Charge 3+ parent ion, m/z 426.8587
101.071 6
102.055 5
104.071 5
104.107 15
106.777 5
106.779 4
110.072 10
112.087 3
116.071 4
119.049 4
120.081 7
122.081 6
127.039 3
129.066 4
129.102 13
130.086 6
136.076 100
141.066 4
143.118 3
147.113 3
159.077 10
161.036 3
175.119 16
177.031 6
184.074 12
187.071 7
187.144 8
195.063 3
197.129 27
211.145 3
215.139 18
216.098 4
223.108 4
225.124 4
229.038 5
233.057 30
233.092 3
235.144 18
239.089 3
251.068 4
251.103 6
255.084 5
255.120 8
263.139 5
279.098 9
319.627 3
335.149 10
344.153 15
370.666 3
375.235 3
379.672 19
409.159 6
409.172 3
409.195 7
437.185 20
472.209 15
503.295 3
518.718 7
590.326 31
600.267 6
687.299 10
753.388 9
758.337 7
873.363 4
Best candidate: ELYDASQHC(cam)R, 99%
Modified residues: carbamidomethylation on C9
Molecular formula: C52H79N17O19S
Monoisotopic mass: 1277.5459 Da
Precursor mass error: +6.5 ppm
Explained intensity: 52%
Bond coverage: 8 of 9
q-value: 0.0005
Stretches of unproven order: E1-L2
Labelled peaks: Y immonium (136.076), y(7)^2 (437.185), y(6)^2 (379.672), a(2) (215.139), y(1) (175.119), y(3) (472.209), y(5)^2 (344.153), AS internal (159.077), H immonium (110.072), y(2) (335.149), y(5) (687.299), YD internal (279.098), y(8)^2 (518.718), y(6) (758.337), DA internal (187.071), y(4) (600.267), Q immonium (101.071), YD-CO internal (251.103), a(1) (102.055), b(2)-H2O (225.124), SQ internal (216.098), y(7) (873.363), AS-H2O internal (141.066), y(6)-H2O^2 (370.666), R-NH3 immonium (112.087)

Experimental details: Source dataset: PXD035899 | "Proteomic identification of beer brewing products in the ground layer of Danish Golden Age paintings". Sample details: material: painting ground layer (canvas). The digest was prepared with trypsin. The instrument was Q Exactive HF, and the fragmentation method was HCD.